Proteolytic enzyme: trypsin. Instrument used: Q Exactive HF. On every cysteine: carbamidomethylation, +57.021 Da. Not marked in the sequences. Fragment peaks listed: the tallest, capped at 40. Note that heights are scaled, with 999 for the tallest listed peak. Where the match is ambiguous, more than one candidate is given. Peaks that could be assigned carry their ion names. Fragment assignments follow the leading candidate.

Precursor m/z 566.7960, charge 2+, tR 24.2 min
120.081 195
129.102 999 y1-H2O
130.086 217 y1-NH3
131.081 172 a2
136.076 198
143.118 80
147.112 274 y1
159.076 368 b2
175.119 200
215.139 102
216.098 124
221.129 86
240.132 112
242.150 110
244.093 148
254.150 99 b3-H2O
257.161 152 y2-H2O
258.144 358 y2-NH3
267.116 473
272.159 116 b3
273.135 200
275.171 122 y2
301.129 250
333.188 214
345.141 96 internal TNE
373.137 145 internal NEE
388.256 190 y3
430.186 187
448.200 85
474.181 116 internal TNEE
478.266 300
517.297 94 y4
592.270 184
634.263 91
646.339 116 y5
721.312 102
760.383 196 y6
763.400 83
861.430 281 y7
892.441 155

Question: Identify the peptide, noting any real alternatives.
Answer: {"TGLTNEELQK": 0.99}

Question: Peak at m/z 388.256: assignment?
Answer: The ion y3 accounts for m/z 388.256: the last 3 residues (LQK), charge 1+.

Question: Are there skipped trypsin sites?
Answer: Zero.

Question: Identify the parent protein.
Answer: tRNA (cytidine/uridine-2'-O-)-methyltransferase TrmJ (trmJ, B4EZV0, Proteus mirabilis), residues 118 to 127.

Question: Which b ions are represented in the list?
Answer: b2 and b3.